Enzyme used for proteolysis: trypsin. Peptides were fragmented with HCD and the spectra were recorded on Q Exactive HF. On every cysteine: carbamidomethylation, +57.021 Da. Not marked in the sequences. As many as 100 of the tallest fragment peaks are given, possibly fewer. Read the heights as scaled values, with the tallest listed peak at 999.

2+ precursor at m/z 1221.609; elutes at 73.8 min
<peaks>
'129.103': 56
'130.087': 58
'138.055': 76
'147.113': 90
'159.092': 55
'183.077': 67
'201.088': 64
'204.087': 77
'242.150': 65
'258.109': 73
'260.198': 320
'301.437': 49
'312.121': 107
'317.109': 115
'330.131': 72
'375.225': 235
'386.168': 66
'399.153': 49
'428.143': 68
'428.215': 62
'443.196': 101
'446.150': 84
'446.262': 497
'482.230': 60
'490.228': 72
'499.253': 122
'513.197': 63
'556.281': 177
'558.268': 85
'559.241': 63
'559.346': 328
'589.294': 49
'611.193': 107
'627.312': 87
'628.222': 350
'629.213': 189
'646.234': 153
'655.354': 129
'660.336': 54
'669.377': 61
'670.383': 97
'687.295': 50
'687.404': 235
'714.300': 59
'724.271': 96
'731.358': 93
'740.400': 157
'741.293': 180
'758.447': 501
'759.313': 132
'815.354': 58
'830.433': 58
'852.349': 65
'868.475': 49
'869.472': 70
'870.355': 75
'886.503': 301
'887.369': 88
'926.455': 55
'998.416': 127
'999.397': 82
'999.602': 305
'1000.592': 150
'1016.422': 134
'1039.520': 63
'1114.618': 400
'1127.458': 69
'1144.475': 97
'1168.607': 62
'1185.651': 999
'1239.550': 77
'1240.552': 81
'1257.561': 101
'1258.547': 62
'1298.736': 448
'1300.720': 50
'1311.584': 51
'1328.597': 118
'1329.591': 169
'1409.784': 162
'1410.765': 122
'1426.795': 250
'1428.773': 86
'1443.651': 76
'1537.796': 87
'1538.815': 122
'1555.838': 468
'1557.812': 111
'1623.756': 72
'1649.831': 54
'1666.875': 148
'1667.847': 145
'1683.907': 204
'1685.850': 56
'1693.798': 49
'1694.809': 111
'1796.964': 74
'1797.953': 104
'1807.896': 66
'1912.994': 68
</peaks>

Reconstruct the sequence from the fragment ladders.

The precursor sits at m/z 1221.609 with charge 2+, so the neutral mass is 2441.203 Da.

y series, C-terminal end first, starting from the mass of water plus a proton (19.018):
y1 147.113: +128.095 = K
y2 260.198: +113.085 = L/I
y3 375.225: +115.027 = D
y4 446.262: +71.037 = A
y5 559.346: +113.084 = L/I
y6 687.404: +128.058 = Q
y7 758.447: +71.043 = A
y8 886.503: +128.056 = Q
y10 1114.618: +228.115 = a gap that could be D + L/I, or E + V
y11 1185.651: +71.033 = A
y12 1298.736: +113.085 = L/I
y13 1426.795: +128.059 = Q
y14 1555.838: +129.043 = E
y15 1683.907: +128.069 = Q
What remains between the final y ion and the whole peptide (MH+)? 758.30 = an unresolved gap

Reading the b ions from the N-terminus, with a proton (1.007) as the start:
b2 201.088: +200.081 = a gap that could be A + E
b3 330.131: +129.043 = E
b 646.234: +316.103 = an unresolved gap
b 759.313: +113.079 = L/I
b 887.369: +128.056 = Q
b 1016.422: +129.053 = E
b 1144.475: +128.053 = Q
b 1257.561: +113.086 = L/I
b 1328.597: +71.036 = A

From these steps alone: [gap 200.081]E[gap 316.103]LQEQLA[gap 228.115]QAQLADLK. Mass does not tell L from I, so L stands for either.

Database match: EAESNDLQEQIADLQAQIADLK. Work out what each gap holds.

Gap 200.081 -> EA (200.080)
Gap 316.103 -> SND (316.102)
Gap 228.115 -> DL (228.111)
Total: 2441.192 Da calculated, 2441.203 Da from the precursor.

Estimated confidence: 99%
Matched peaks: 147.113: y1 +K, 260.198: y2 +L, 375.225: y3 +D, 446.262: y4 +A, 559.346: y5 +I, 687.404: y6 +Q, 758.447: y7 +A, 886.503: y8 +Q, 1114.618: y10 +DL, 1185.651: y11 +A, 1298.736: y12 +I, 1426.795: y13 +Q, 1555.838: y14 +E, 1683.907: y15 +Q, 201.088: b2 +EA, 330.131: b3 +E, 646.234: b6 +SND, 759.313: b7 +L, 887.369: b8 +Q, 1016.422: b9 +E, 1144.475: b10 +Q, 1257.561: b11 +I, 1328.597: b12 +A, 129.103: y1-18, 130.087: y1-17, 670.383: y6-17, 869.472: y8-17, 1538.815: y14-17, 1666.875: y15-17, 183.077: b2-18, 312.121: b3-18, 399.153: b4-18, 513.197: b5-18, 628.222: b6-18, 629.213: b6-17, 870.355: b8-17, 998.416: b9-18, 999.397: b9-17, 1127.458: b10-17, 1239.550: b11-18, 1311.584: b12-17, 242.150: internal-LQ, 258.109: internal-QE, 317.109: internal-SND, 386.168: internal-QEQ, 428.215: internal-QIAD, 446.150: internal-ESND, 499.253: internal-LQEQ, 1240.552: b11-18 M+1, 1329.591: b12 M+1